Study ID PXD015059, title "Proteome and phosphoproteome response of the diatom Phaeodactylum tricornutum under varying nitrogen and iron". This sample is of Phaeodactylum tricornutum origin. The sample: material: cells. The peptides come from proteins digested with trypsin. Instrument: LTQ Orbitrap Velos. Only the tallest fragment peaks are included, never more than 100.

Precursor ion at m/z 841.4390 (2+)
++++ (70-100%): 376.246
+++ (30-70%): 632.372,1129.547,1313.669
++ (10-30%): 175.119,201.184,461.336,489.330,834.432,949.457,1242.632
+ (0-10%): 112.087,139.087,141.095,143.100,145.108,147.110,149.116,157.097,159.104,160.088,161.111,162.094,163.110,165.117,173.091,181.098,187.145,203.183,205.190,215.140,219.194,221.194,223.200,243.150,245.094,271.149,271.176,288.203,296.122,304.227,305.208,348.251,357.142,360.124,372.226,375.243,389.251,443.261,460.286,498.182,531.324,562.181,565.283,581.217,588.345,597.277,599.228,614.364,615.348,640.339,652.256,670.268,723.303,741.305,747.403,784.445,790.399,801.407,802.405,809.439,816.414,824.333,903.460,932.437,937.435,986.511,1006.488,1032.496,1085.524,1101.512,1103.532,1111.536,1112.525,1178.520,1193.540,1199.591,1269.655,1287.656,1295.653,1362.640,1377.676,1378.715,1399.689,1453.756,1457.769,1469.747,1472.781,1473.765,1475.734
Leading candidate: (itraq8)-ALPM(ox)DSDTAATLR
Conf.: firm, 99%
Chemical formula: C63[13C]7H120N19[15N]O25S
Error: -1.5 ppm
Intensity explained: 61%
Protein's organism: Phaeodactylum tricornutum
Observed mass: 1680.863 Da
Peak labels: Imm-R-NH3 at 112.09, int TA at 173.09, y1 at 175.12, int TL-CO at 187.15, int TL at 215.14, int PM(ox) at 245.09, y2-NH3 at 271.18, y2 at 288.20, a1 at 348.25, int PM(ox)D at 360.12, y3-NH3 at 372.23, b1 at 376.25, y3 at 389.25, y4-NH3 at 443.26, y4 at 460.29, a2 at 461.34, b2 at 489.33, y5 at 531.32, int PM(ox)DSD at 562.18, y11++ at 597.28, y6-H2O at 614.36, y6-NH3 at 615.35, y6 at 632.37, y7 at 747.40, b5-CH4SO at 784.45, precursor-CH4SO++ at 809.44, y8-H2O at 816.41, y8 at 834.43, y9-NH3 at 932.44, y9 at 949.46, b7-CH4SO at 986.51, b7-H2O at 1032.50, y11-CH4SO at 1129.55, y11 at 1193.54, y12-CH4SO at 1242.63